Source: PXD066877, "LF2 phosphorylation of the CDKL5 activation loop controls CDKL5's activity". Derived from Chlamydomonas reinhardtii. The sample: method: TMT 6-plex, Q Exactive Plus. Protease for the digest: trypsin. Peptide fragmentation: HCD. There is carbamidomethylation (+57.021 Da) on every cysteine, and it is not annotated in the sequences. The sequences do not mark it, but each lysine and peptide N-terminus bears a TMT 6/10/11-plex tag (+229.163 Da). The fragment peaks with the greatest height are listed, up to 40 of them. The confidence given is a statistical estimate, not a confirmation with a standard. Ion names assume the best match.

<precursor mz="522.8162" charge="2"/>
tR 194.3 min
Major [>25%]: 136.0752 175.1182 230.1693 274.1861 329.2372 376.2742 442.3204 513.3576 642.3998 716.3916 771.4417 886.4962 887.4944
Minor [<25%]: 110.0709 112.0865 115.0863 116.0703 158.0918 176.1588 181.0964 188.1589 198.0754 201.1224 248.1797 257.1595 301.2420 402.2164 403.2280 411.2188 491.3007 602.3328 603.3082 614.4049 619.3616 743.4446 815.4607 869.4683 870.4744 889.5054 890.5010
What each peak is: 274.19 y2, 175.12 y1, 230.17 intact tag, 771.44 b5, 642.40 b4, 329.24 b1, 513.36 b3, 716.39 y6, 442.32 b2, 158.09 y1-NH3, 743.44 a5, 301.24 a1, 257.16 y2-NH3, 403.23 y3, 112.09 immonium R-NH3, 614.40 a4, 603.31 y5
ID: VLAEEVR, probability 99%
Monoisotopic mass: 1043.6178 Da; Error: +0.0 ppm; Explained intensity: 62%; Measured neutral mass: 1043.618 Da